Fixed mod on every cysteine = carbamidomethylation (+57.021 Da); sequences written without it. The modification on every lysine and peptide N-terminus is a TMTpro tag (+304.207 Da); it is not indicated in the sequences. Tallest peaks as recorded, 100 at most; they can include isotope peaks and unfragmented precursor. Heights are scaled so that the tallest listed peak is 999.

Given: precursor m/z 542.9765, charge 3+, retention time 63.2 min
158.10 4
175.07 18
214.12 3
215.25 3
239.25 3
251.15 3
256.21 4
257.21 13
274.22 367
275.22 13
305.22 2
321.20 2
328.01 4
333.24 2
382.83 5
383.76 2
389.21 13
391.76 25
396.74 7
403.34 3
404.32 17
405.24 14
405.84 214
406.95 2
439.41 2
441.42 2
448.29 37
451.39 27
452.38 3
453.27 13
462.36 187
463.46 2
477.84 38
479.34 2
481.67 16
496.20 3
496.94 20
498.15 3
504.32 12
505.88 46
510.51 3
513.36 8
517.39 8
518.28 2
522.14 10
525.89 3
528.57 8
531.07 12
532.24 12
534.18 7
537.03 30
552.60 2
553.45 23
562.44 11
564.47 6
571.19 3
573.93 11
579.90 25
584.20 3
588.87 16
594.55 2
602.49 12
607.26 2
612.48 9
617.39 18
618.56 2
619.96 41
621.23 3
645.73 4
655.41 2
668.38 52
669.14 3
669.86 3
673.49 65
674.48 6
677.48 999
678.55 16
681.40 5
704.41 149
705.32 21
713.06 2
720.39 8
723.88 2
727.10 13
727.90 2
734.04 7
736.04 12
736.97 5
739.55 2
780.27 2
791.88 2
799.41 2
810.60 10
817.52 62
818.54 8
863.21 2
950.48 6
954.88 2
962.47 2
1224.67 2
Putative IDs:
1. VPTAHISLDDVR: 0.99
Chemical formula: C65[13C]7H120N18[15N]2O22
Intensity explained: 79%
Order not fixed by the main ion series: V1-A4, L8-D9, V11-R12
Interpreted peaks: y2 = 274.22; b5++ = 405.84; b6++ = 462.36; y8++ = 477.84; b7++ = 505.88; p-H2O+++ = 537.03; b8-H2O++ = 553.45; b9++ = 619.96; b10-H2O++ = 668.38; b4 = 673.49; b4 13C = 674.48; b10++ = 677.48; y6 = 704.41; y6 13C = 705.32; y7 = 817.52; y7 13C = 818.54

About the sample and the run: Sample from Streptomyces venezuelae. Peptides were produced with trypsin as the protease. Fragmentation was carried out by CID, with Orbitrap Eclipse as the instrument. Fragment masses are of low resolution, good to about 0.5 m/z.